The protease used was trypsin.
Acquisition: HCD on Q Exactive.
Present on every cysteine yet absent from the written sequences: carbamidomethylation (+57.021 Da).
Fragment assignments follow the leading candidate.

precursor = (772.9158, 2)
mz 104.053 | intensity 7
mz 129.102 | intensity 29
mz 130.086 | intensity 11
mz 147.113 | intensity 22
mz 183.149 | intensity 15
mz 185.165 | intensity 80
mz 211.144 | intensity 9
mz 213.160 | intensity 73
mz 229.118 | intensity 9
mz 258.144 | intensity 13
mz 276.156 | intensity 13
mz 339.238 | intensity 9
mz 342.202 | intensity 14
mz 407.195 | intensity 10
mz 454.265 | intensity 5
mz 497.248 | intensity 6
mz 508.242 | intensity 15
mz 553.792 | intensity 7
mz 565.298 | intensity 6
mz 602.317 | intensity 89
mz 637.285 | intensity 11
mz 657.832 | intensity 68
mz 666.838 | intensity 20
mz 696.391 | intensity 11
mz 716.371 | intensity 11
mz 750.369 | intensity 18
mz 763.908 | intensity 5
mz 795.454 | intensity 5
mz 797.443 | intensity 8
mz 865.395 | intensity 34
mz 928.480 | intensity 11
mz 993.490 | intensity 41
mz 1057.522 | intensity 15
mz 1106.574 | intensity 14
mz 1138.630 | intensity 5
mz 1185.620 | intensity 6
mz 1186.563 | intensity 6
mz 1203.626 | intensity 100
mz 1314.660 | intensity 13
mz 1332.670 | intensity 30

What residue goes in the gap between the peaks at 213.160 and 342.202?
Here the gap is 129.042, a match for glutamate (E) with its residue mass of 129.043.

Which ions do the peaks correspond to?
147.113 y(1)
276.156 y(2)
407.195 y(3)
508.242 y(4)
637.285 y(5)
750.369 y(6)
865.395 y(7)
993.490 y(8)
497.248 y(8)^2
1106.574 y(9)
553.792 y(9)^2
1203.626 y(10)
602.317 y(10)^2
1332.670 y(11)
666.838 y(11)^2
716.371 y(12)^2
213.160 b(2)
342.202 b(3)
795.454 b(7)
1138.630 b(10)
129.102 y(1)-18
130.086 y(1)-17
258.144 y(2)-18
1185.620 y(10)-18
1314.660 y(11)-18
657.832 y(11)-18^2
185.165 a(2)
763.908 precursor-18^2
183.149 int PL-28
211.144 int PL
229.118 int VE
339.238 int PLK
454.265 int PLKD
696.391 int PLKDIE
104.053 M immonium

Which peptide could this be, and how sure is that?
IVEPLKDIETMEK
Confidence in the match: confident, 99%

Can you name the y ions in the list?
y1, y2, y3, y4, y5, y6, y7, y8, y9, y10, y11 and y12.